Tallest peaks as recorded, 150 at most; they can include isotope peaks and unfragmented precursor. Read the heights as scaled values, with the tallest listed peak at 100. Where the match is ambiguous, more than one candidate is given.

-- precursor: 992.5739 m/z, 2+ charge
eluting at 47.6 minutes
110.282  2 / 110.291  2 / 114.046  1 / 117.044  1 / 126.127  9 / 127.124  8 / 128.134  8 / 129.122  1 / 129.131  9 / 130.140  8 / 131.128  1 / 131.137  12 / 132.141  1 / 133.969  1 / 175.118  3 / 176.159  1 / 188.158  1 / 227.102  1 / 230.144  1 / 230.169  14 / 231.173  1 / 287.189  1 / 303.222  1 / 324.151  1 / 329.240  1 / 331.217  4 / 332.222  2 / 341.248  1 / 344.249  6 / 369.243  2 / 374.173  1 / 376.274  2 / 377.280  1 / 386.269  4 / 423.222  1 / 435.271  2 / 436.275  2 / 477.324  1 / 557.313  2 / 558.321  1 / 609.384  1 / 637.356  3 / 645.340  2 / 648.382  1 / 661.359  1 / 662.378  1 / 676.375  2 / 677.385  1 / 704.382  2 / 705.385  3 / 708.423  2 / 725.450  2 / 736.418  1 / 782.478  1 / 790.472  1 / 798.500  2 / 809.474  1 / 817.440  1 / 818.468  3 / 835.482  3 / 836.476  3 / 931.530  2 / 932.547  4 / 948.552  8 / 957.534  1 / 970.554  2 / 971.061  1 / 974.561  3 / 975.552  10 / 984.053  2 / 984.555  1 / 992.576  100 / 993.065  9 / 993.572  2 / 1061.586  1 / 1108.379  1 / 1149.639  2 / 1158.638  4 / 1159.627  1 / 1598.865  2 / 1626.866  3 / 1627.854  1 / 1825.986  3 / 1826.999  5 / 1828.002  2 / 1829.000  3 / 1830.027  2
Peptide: (tmt)-RPLETPPEVVC(cam)TK(tmt) (fairly confident)
PTMs: a TMT 6/10/11-plex tag on the N-terminus, carbamidomethylation on C11 and a TMT 6/10/11-plex tag on K13 | Molecular formula: C82[13C]8H152N20[15N]2O25S | Error: +5.2 ppm | Explained intensity: 33% | Cleavages seen: 9 of 12 | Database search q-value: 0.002 | Neutral mass: 1983.133 Da | Residues the ladder does not order: P2-E4, P7-E8
Peak assignments: {"376.274": "y1+", "477.324": "y2+", "637.356": "y3+", "736.418": "y4+", "835.482": "y5+", "1061.586": "y7+", "1158.638": "y8+", "1598.865": "y12+", "386.269": "b1+", "725.450": "b4+", "1149.639": "b8+", "818.468": "y5-NH3+", "708.423": "b4-NH3+", "809.474": "b5-NH3+", "984.053": "p-NH3++", "423.222": "int. PPEV", "230.169": "whole tag", "126.127": "reporter", "127.124": "reporter", "128.134": "reporter", "129.131": "reporter", "130.140": "reporter", "131.137": "reporter", "132.141": "reporter 13C", "231.173": "whole tag 13C", "377.280": "y1+ 13C", "984.555": "p-NH3++ 13C"}

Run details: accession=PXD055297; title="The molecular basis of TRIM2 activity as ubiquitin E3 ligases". The study covers Homo sapiens and Mus musculus. Protease for the digest: trypsin. Which fragmentation method? HCD.